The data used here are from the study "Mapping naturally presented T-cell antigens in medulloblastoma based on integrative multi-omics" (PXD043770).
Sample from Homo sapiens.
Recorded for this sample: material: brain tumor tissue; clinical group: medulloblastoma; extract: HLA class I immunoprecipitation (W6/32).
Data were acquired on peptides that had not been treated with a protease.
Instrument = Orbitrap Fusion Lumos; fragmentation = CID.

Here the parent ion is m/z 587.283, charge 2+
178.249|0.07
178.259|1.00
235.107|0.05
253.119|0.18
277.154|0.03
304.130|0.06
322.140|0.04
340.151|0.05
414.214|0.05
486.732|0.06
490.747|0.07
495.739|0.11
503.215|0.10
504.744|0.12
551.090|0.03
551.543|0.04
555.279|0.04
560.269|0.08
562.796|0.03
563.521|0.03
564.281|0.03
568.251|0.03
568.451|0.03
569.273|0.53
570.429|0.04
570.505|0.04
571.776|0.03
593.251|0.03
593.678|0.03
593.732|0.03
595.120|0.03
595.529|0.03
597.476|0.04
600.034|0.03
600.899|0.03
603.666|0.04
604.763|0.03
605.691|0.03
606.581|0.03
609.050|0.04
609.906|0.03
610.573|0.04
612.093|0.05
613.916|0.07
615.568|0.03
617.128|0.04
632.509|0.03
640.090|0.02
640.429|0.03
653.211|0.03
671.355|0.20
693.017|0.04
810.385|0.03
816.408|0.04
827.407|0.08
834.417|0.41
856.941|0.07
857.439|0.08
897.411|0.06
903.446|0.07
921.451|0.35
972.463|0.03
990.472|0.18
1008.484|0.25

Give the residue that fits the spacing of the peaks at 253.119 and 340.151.
The spacing of 87.032 matches serine (S), whose residue mass is 87.032.

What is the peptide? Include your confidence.
YIHSGLYSSF
Reliability: 99%

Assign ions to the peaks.
235.107 [y2-H2O+], 253.119 [y2+], 277.154 [b2+], 322.140 [y3-H2O+], 340.151 [y3+], 414.214 [b3+], 495.739 [b9-H2O++], 503.215 [y4+], 504.744 [b9++], 671.355 [b6+], 816.408 [b7-H2O+], 834.417 [b7+], 897.411 [y8+], 903.446 [b8-H2O+], 921.451 [b8+], 990.472 [b9-H2O+], 1008.484 [b9+]

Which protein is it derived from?
ETS domain-containing protein Elk-3 (ELK3, P41970), residues 137 to 146 (not unique: other genes encoding it, 1).

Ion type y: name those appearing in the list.
y2, y3, y4 and y8.

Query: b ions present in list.
b2, b3, b6, b7, b8 and b9.